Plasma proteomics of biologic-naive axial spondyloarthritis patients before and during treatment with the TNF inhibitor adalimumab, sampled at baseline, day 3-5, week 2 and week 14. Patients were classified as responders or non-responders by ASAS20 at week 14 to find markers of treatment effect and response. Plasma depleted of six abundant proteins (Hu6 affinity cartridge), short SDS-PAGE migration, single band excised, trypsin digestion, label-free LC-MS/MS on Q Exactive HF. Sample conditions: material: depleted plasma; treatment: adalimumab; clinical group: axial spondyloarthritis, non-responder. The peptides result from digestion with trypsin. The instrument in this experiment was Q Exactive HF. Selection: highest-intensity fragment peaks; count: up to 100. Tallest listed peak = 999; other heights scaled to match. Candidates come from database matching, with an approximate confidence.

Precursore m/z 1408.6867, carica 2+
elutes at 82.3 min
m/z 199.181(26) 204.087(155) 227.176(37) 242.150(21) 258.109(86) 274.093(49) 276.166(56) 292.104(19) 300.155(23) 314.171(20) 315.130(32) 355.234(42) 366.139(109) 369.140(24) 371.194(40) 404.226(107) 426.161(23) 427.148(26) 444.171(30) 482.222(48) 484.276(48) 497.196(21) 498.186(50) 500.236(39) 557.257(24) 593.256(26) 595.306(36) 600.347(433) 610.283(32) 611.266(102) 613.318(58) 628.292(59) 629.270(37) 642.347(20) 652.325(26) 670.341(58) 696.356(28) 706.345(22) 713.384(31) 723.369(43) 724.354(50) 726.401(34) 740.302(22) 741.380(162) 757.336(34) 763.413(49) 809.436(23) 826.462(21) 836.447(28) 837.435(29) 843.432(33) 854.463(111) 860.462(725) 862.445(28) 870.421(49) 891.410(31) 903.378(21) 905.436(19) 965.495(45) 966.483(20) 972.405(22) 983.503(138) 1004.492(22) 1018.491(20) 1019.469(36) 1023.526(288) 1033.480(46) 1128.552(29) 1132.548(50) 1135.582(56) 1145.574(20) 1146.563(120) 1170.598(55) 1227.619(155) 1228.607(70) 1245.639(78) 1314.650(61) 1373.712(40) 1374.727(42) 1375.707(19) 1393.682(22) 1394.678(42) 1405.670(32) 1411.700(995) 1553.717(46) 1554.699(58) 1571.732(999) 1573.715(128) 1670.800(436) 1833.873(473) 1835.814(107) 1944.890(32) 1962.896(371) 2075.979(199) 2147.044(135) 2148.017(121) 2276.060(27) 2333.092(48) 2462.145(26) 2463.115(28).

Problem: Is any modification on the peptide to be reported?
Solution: Yes: deamidation on Q6 and carbamidomethylation on C12.

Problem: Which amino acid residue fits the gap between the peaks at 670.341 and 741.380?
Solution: The gap comes to 71.039. The residue that fits is alanine (A), residue mass 71.037.

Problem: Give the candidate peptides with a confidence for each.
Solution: LLQEGQ(+0.98)ALEYVC(+57.02)PSGFYPYPVQTR (0.98)

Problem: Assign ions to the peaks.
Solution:
| m/z | ion |
|---|---|
| 276.166 | y2 |
| 404.226 | y3 |
| 600.347 | y5 |
| 763.413 | y6 |
| 860.462 | y7 |
| 1023.526 | y8 |
| 1170.598 | y9 |
| 1227.619 | y10 |
| 1314.650 | y11 |
| 1411.700 | y12 |
| 1571.732 | y13 |
| 1670.800 | y14 |
| 1833.873 | y15 |
| 1962.896 | y16 |
| 2075.979 | y17 |
| 2147.044 | y18 |
| 2276.060 | y19 |
| 2333.092 | y20 |
| 2462.145 | y21 |
| 227.176 | b2 |
| 355.234 | b3 |
| 484.276 | b4 |
| 670.341 | b6 |
| 741.380 | b7 |
| 854.463 | b8 |
| 983.503 | b9 |
| 1146.563 | b10 |
| 1245.639 | b11 |
| 1405.670 | b12 |
| 843.432 | y7-NH3 |
| 1393.682 | y12-H2O |
| 1394.678 | y12-NH3 |
| 1553.717 | y13-H2O |
| 1554.699 | y13-NH3 |
| 1944.890 | y16-H2O |
| 652.325 | b6-H2O |
| 723.369 | b7-H2O |
| 724.354 | b7-NH3 |
| 836.447 | b8-H2O |
| 837.435 | b8-NH3 |
| 965.495 | b9-H2O |
| 966.483 | b9-NH3 |
| 1128.552 | b10-H2O |
| 1228.607 | b11-NH3 |
| 199.181 | a2 |
| 642.347 | a6 |
| 713.384 | a7 |
| 826.462 | a8 |
| 242.150 | int(LQ) |
| 258.109 | int(QE) |
| 314.171 | int(Q(+0.98)AL) |
| 315.130 | int(QEG) |
| 371.194 | int(LQE) |
| 444.171 | int(QEGQ(+0.98)) |

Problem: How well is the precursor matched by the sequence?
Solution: Compared with the calculated m/z (1408.6836), the error amounts to +2.2 ppm.

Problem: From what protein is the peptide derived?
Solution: Complement factor B (CFB, P00751), residues 51 to 74.

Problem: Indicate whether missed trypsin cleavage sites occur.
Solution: None present.